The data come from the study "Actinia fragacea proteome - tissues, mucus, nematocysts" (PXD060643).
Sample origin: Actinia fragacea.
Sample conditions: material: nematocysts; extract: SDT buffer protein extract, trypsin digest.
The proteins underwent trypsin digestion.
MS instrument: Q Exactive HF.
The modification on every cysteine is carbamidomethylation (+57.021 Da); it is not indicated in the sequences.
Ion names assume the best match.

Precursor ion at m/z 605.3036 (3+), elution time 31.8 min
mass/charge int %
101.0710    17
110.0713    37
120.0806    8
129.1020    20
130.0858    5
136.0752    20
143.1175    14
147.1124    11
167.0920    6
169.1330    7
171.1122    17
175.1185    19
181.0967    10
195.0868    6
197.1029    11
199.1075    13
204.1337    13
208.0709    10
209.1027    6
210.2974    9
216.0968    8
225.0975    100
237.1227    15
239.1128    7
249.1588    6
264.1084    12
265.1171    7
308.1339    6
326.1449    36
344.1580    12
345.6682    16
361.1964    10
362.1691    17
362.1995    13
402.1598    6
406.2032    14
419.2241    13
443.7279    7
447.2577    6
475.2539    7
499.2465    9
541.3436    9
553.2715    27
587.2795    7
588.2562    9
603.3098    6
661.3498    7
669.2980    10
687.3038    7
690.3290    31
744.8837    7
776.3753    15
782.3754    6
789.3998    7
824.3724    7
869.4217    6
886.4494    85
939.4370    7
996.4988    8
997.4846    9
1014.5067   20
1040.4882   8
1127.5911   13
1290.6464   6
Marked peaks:
* 101.0710 = Q immonium
* 110.0713 = H immonium
* 120.0806 = F immonium
* 136.0752 = Y immonium
* 171.1122 = internal TP-CO
* 175.1185 = y1
* 181.0967 = internal TP-H2O
* 197.1029 = a2
* 199.1075 = internal TP
* 225.0975 = b2
* 237.1227 = internal TY-CO
* 239.1128 = internal HT
* 265.1171 = internal TY
* 308.1339 = b3-H2O
* 326.1449 = b3
* 344.1580 = b6(2+)
* 345.6682 = y6(2+)
* 362.1691 = internal PTY
* 406.2032 = y4
* 443.7279 = y8(2+)
* 475.2539 = internal PTYI
* 499.2465 = y9-NH3(2+)
* 553.2715 = y5
* 603.3098 = internal PTYIQ
* 669.2980 = b6-H2O
* 687.3038 = b6
* 690.3290 = y6
* 744.8837 = y13(2+)
* 782.3754 = b7-H2O
* 789.3998 = y7
* 869.4217 = y8-NH3
* 886.4494 = y8
* 996.4988 = y9-H2O
* 997.4846 = y9-NH3
* 1014.5067 = y9
* 1127.5911 = y10
* 1290.6464 = y11
Matches: {"SHTPTYIQPVHFGSSR": "99%"}
Formula: C81H120N24O24; Calculated monoisotopic mass: 1812.8907 Da; Mass error: -1.0 ppm; Intensity explained: 72%; Cleavages seen: 11 of 15; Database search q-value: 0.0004; Protein: Uncharacterized protein LOC116288220 isoform X1 (LOC116288220, A0A6P8H5V5); Residues: 103-118; Precursor neutral mass: 1812.889 Da